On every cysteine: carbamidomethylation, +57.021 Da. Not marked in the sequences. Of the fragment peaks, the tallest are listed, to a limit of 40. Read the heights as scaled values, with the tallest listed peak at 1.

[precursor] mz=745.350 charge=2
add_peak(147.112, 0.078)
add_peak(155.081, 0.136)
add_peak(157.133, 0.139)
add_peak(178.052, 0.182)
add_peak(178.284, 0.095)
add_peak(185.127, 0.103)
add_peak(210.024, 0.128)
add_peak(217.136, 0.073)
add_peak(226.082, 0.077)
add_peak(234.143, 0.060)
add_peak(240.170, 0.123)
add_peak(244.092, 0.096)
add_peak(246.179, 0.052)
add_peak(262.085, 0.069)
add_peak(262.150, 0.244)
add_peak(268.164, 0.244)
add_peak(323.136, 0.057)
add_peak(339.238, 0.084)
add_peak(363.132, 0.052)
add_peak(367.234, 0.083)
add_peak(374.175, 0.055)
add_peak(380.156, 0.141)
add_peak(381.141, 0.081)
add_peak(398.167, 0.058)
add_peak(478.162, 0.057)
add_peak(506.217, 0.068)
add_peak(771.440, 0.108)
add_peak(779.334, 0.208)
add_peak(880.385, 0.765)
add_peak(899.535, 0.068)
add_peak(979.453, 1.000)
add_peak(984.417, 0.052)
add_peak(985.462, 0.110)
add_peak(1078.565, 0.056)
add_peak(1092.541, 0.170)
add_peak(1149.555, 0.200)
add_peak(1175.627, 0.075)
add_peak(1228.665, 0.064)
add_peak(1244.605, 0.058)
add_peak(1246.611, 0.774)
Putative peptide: ENPGIVTCLEDSR (0.99)
Modifications: only the fixed ones; Chemical formula: C60H100N18O24S; Explained intensity: 70%; Bonds covered: 8 of 12; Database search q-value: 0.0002; From protein: Ubiquitin-like modifier-activating enzyme 1 Y (Uba1y, P31254); Location: 226-238; Order taken from the database: E1-N2, C8-L9, E10-D11, S12-R13
Peak identities:
- y2 +SR, 262.150
- y4 +ED, 506.217
- y6 +CL, 779.334
- y7 +T, 880.385
- y8 +V, 979.453
- y9 +I, 1092.541
- y10 +G, 1149.555
- y11 +P, 1246.611
- b2 +EN, 244.092
- b4 +PG, 398.167
- b2-18, 226.082
- b3-18, 323.136
- b4-18, 380.156
- b4-17, 381.141
- PG internal, 155.081
- TC internal, 262.085
- PGI internal, 268.164
- PGIV internal, 367.234

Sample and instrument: Source organism: Mus musculus. Mouse spermatogonial stem cells were differentiated in vitro for 48 h by co-culture with testicular somatic cells, and lysates were used for pull-down with biotinylated histone H3 peptides. Unmodified H3, H3K9me2 and H3S10ph peptide baits (three replicates each) were compared to identify modification-specific binding proteins. Biotinylated peptides bound to streptavidin magnetic beads, incubated with RIPA cell lysate, washed, on-bead trypsin digestion. The sample: strain: EGFP-SSC cell line; material: spermatogonial stem cell lysate; treatment: H3S10ph peptide bait; time: 48 h differentiation co-culture; extract: biotin-streptavidin peptide pull-down, on-bead digest. Digest: trypsin. Instrument: Orbitrap Fusion Lumos. Charge deconvolution was applied to those fragments whose charge was readable.